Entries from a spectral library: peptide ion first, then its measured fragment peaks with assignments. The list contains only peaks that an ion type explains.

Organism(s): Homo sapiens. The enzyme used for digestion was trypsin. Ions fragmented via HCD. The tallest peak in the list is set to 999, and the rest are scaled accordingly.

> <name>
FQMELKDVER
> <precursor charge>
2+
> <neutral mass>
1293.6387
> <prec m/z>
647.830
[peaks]
peak 101.07 / 48 = Q immonium
peak 102.06 / 20 = E immonium
peak 104.05 / 17 = M immonium
peak 120.08 / 999 = F immonium
peak 158.09 / 18 = y1-NH3
peak 175.12 / 260 = y1
peak 242.19 / 54 = internal-LK
peak 248.14 / 50 = a2
peak 259.11 / 179 = b2-NH3
peak 261.09 / 71 = internal-ME
peak 276.13 / 784 = b2
peak 380.22 / 60 = y6 2+
peak 403.23 / 223 = y3
peak 407.18 / 92 = b3
peak 435.74 / 27 = y7-H2O 2+
peak 444.74 / 21 = y7 2+
peak 510.26 / 300 = y8 2+
peak 518.26 / 223 = y4
peak 536.22 / 61 = b4
peak 565.29 / 94 = y9-H2O 2+
peak 565.78 / 317 = y9-NH3 2+
peak 574.29 / 166 = y9 2+
peak 638.82 / 28 = parent-H2O 2+
peak 759.44 / 294 = y6
peak 870.47 / 27 = y7-H2O
peak 888.48 / 358 = y7
peak 892.42 / 60 = b7
peak 1001.51 / 17 = y8-H2O
peak 1019.52 / 964 = y8
peak 1120.54 / 21 = b9
peak 1147.58 / 22 = y9
$$$$
Certainty: 0.99

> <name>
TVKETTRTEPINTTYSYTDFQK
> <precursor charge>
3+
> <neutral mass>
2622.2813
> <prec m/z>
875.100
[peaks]
peak 129.10 / 999 = y1-H2O
peak 136.08 / 60 = Y immonium
peak 147.11 / 134 = y1
peak 173.13 / 644 = a2
peak 201.12 / 254 = b2
peak 257.16 / 60 = y2-H2O
peak 275.17 / 64 = y2
peak 422.24 / 134 = y3
peak 458.26 / 127 = b4
peak 523.78 / 64 = b9 2+
peak 572.30 / 72 = b10 2+
peak 638.32 / 130 = y5
peak 675.80 / 46 = y11-NH3 2+
peak 685.87 / 113 = b12 2+
peak 727.39 / 117 = b13-H2O 2+
peak 736.39 / 66 = b13 2+
peak 777.91 / 157 = b14-H2O 2+
peak 786.92 / 61 = b14 2+
peak 801.38 / 130 = y6
peak 808.40 / 213 = y20 3+
peak 808.73 / 392 = y20 3+ isotope
peak 859.44 / 54 = b15-H2O 2+
peak 869.09 / 154 = parent-H2O 3+
peak 869.43 / 307 = parent-NH3 3+
peak 888.41 / 283 = y7
peak 902.96 / 43 = b16-H2O 2+
peak 1046.55 / 226 = b9
peak 1051.47 / 345 = y8
peak 1083.52 / 221 = y18 2+
peak 1139.04 / 67 = y19-H2O 2+
peak 1148.04 / 423 = y19 2+
peak 1152.52 / 240 = y9
peak 1203.08 / 65 = y20-H2O 2+
peak 1212.09 / 225 = y20 2+
peak 1212.59 / 431 = y20 2+ isotope
peak 1253.56 / 73 = y10
peak 1256.69 / 60 = b11
peak 1367.60 / 186 = y11
$$$$
Certainty: 0.99

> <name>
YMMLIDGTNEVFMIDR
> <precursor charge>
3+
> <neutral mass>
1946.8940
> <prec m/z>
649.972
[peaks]
peak 120.08 / 116 = F immonium
peak 136.08 / 72 = Y immonium
peak 175.12 / 164 = y1
peak 201.12 / 11 = internal-ID-CO
peak 216.10 / 26 = internal-TN
peak 217.14 / 66 = internal-ML-CO
peak 219.15 / 22 = internal-VF-CO
peak 226.08 / 31 = internal-NE-H2O
peak 229.12 / 25 = internal-ID
peak 244.09 / 65 = internal-NE
peak 245.13 / 60 = internal-ML
peak 247.14 / 18 = internal-VF
peak 251.12 / 48 = internal-FM-CO
peak 267.12 / 211 = a2
peak 273.12 / 27 = y2-NH3
peak 279.12 / 32 = internal-FM
peak 290.15 / 74 = y2
peak 295.11 / 222 = b2
peak 341.17 / 39 = y5 2+
peak 343.16 / 17 = internal-NEV
peak 358.22 / 19 = internal-MLI
peak 376.17 / 26 = internal-MML
peak 386.20 / 10 = y3-NH3
peak 402.16 / 19 = internal-GTNE
peak 403.23 / 220 = y3
peak 426.15 / 159 = b3
peak 489.26 / 18 = internal-MMLI
peak 511.24 / 49 = a4
peak 534.27 / 332 = y4
peak 539.24 / 95 = b4
peak 624.33 / 24 = a5
peak 652.32 / 58 = b5
peak 681.34 / 999 = y5
peak 767.35 / 27 = b6
peak 780.41 / 227 = y6
peak 891.44 / 11 = y7-H2O
peak 907.41 / 11 = b8-H2O
peak 909.45 / 70 = y7
peak 1023.49 / 54 = y8
peak 1039.46 / 10 = b9
peak 1150.49 / 18 = b10-H2O
peak 1168.50 / 78 = b10
peak 1181.57 / 21 = y10
peak 1296.58 / 43 = y11
$$$$
Certainty: 0.99

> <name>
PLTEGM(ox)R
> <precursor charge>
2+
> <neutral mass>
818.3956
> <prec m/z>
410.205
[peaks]
peak 175.12 / 43 = y1
peak 183.15 / 999 = a2
peak 211.14 / 435 = b2
peak 215.14 / 19 = internal-LT
peak 312.19 / 65 = b3
peak 315.18 / 100 = y3-CH4SO
peak 379.18 / 137 = y3
peak 401.20 / 43 = parent-H2O 2+
peak 423.22 / 10 = b4-H2O
peak 444.22 / 70 = y4-CH4SO
peak 508.22 / 120 = y4
peak 545.27 / 680 = y5-CH4SO
peak 591.26 / 28 = y5-H2O
peak 609.27 / 919 = y5
peak 658.35 / 189 = y6-CH4SO
peak 704.34 / 50 = y6-H2O
peak 722.35 / 215 = y6
$$$$
Certainty: 0.99